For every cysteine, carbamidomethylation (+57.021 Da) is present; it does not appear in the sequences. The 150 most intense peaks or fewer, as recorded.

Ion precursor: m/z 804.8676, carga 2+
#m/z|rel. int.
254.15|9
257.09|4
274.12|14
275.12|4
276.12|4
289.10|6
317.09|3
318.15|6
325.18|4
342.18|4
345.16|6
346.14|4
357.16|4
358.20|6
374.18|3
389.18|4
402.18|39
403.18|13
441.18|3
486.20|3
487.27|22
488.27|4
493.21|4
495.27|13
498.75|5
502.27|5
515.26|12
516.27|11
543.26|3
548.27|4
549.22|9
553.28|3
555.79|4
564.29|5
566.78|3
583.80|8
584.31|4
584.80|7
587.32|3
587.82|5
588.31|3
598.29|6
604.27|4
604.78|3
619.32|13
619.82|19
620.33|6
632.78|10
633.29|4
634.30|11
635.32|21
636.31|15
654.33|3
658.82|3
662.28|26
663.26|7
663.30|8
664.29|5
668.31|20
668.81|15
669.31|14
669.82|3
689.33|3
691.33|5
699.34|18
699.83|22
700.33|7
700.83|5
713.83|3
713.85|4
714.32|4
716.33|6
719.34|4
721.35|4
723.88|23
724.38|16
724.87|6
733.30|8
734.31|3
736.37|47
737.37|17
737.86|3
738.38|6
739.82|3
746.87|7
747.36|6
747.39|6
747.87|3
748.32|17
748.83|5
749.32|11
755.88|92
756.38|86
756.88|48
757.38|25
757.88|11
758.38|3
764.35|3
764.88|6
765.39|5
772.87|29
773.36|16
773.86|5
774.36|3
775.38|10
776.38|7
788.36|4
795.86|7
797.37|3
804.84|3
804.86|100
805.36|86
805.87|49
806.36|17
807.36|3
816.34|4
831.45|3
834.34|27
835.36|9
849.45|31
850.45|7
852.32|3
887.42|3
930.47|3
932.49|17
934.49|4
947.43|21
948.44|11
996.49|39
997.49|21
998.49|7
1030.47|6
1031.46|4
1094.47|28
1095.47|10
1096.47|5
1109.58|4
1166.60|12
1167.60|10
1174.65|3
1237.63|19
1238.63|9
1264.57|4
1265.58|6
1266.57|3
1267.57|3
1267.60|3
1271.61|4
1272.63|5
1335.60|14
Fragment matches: 274.12 -> b2; 275.12 -> b2 iso1; 289.10 -> internal CAG; 318.15 -> internal GIM[Oxidation]; 345.16 -> b3; 358.20 -> y3; 374.18 -> a4; 389.18 -> internal AGIM[Oxidation]; 402.18 -> b4; 403.18 -> b4 iso1; 487.27 -> a5; 488.27 -> a5 iso1; 495.27 -> y4; 498.75 -> y9-H3PO4++; 515.26 -> b5; 564.29 -> y5-H3PO4; 583.80 -> y11-H3PO4++; 584.31 -> y11-H3PO4++ iso1; 598.29 -> b6-CH4SO; 604.27 -> y10++; 604.78 -> y10++ iso1; 619.32 -> y12-H3PO4++; 619.82 -> y12-H3PO4++ iso1; 620.33 -> y12-H3PO4++ iso2; 632.78 -> y11++; 634.30 -> b12-H3PO4++; 635.32 -> y6-H3PO4; 668.31 -> y12++; 668.81 -> y12++ iso1; 669.31 -> y12++ iso2; 669.82 -> y12++ iso3; 699.34 -> y13-H3PO4++; 699.83 -> y13-H3PO4++ iso1; 700.33 -> y13-H3PO4++ iso2; 700.83 -> y13-H3PO4++ iso3; 733.30 -> y6; 734.31 -> y6 iso1; 736.37 -> y7-H3PO4; 737.37 -> y7-H3PO4 iso1; 738.38 -> y7-H3PO4 iso2; 739.82 -> y13-NH3++; 747.39 -> a7; 748.32 -> y13++; 748.83 -> y13++ iso1; 755.88 -> prec-H3PO4++; 756.38 -> prec-H3PO4++ iso1; 756.88 -> prec-H3PO4++ iso2; 757.38 -> prec-H3PO4++ iso3; 772.87 -> prec-CH4SO++; 773.36 -> prec-CH4SO++ iso1; 773.86 -> prec-CH4SO++ iso2; 774.36 -> prec-CH4SO++ iso3; 775.38 -> b7; 776.38 -> b7 iso1; 795.86 -> prec-H2O++; 804.86 -> prec++; 805.36 -> prec++ iso1; 805.87 -> prec++ iso2; 806.36 -> prec++ iso3; 816.34 -> y7-H2O; 834.34 -> y7; 849.45 -> y8-H3PO4; 850.45 -> y8-H3PO4 iso1; 947.43 -> y8; 996.49 -> y9-H3PO4; 997.49 -> y9-H3PO4 iso1; 998.49 -> y9-H3PO4 iso2; 1030.47 -> y9-CH4SO; 1031.46 -> y9-CH4SO iso1; 1094.47 -> y9; 1095.47 -> y9 iso1; 1096.47 -> y9 iso2; 1109.58 -> y10-H3PO4; 1166.60 -> y11-H3PO4; 1167.60 -> y11-H3PO4 iso1; 1237.63 -> y12-H3PO4; 1238.63 -> y12-H3PO4 iso1; 1264.57 -> y11; 1265.58 -> y11 iso1; 1267.60 -> b12-H3PO4; 1271.61 -> y12-CH4SO; 1335.60 -> y12
Best match: LCAGIM[Oxidation]ITAS[Phospho]HNPK, probability 99%
Formula: C64H110N19O23PS2 | Calculated monoisotopic mass: 1607.7201 Da | Error: +0.3 ppm | Explained intensity: 77% | Bonds covered: 10 of 13

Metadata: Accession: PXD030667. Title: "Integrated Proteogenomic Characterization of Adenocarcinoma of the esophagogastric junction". The sample was taken from Homo sapiens. Digestion protease: trypsin. Spectrometer: autoflex.